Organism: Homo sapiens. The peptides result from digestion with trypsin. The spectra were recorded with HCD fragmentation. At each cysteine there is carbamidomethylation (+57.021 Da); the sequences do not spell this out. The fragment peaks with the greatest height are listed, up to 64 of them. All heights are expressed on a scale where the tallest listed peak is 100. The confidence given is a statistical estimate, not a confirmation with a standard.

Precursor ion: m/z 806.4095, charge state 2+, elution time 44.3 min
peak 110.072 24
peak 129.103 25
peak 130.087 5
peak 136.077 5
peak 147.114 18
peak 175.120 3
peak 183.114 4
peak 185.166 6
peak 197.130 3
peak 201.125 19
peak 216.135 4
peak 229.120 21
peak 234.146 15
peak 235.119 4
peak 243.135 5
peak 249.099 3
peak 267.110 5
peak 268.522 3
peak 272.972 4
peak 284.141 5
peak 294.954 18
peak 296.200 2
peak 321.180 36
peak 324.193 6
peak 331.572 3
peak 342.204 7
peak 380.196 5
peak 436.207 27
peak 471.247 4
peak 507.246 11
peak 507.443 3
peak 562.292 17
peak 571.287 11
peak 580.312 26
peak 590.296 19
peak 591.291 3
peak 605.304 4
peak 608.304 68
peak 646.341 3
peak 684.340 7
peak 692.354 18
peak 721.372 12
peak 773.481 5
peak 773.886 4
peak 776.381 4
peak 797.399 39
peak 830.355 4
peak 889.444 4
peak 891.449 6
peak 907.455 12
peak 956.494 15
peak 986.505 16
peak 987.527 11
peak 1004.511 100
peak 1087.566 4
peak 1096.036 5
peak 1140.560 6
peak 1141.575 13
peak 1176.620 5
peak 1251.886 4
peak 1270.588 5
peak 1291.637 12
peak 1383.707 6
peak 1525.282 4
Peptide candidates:
* EVLEHPWITAN[Deamidated]SSK, 99%
Mods: deamidation on N11 | Chemical formula: C72H110N18O24 | Bond coverage: 12 of 13 | Protein match: Aurora kinase A (AURKA, O14965) | Species: Homo sapiens | Residues whose order the peaks leave open: E1-V2
Fragment annotation:
  147.114 y1
  234.146 y2
  321.180 y3
  436.207 y4
  507.246 y5
  721.372 y7
  907.455 y8
  1141.575 y10
  571.287 y10(2+)
  1270.588 y11
  1383.707 y12
  692.354 y12(2+)
  229.120 b2
  342.204 b3
  471.247 b4
  608.304 b5
  891.449 b7
  1004.511 b8
  1176.620 b10
  1291.637 b11
  129.103 y1-H2O
  130.087 y1-NH3
  216.135 y2-H2O
  889.444 y8-H2O
  562.292 y10-H2O(2+)
  324.193 b3-H2O
  590.296 b5-H2O
  986.505 b8-H2O
  1087.566 b9-H2O
  201.125 a2
  580.312 a5
  797.399 precursor-H2O(2+)
  235.119 internal HP
  243.135 internal LE
  249.099 internal EH-H2O
  267.110 internal EH
  284.141 internal PW
  380.196 internal LEH
  684.340 internal PWITAN[Deamidated]
  110.072 imm. H